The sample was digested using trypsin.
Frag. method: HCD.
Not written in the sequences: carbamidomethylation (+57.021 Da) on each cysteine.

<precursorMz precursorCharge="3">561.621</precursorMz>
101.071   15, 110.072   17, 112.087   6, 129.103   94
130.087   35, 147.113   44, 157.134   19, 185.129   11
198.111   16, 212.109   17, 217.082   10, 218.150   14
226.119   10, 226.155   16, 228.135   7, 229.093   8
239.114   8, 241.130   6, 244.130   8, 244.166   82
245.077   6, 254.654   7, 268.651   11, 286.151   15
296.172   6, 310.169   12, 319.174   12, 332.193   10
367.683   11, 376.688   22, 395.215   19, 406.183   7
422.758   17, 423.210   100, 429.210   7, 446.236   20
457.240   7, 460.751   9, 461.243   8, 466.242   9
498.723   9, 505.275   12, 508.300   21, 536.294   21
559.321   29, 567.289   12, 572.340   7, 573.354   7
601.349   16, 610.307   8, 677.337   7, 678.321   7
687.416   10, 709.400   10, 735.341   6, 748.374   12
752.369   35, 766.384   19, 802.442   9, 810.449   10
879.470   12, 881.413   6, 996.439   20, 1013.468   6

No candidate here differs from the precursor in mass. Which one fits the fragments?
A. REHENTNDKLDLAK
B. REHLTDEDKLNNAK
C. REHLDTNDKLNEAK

Selected: B, REHLTDEDKLNNAK.

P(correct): 99%
Ions assigned:
b3 423.210
y1-H2O 129.103
y1 147.113
y1-NH3 130.087
b6 752.369
y5 559.321
b6 2+ 376.688
b4 536.294
a4 508.300
y4 446.236
b8 996.439
a3 395.215
immonium H 110.072
b3 2+ 212.109
b2 286.151
y2 218.150
b5-H2O 2+ 310.169
b5 2+ 319.174
b4 2+ 268.651
b6-H2O 2+ 367.683
int TD 217.082
y3 332.193
y6 687.416
b8 2+ 498.723
y8 2+ 466.242
y7 802.442
int NN 229.093
b10-H2O 2+ 610.307
int DK 244.130
int LN 228.135
b3-NH3 406.183
y4-NH3 429.210
y8-H2O 2+ 457.240
b6-NH3 735.341
immonium R-NH3 112.087
b7 881.413
int DE 245.077
Probable co-eluting peptide: LAQTHTNIPK [z=2] - b2 185.129, y2 244.166, y5 572.340, y6 709.400, b7 766.384, y7 810.449, b8 879.470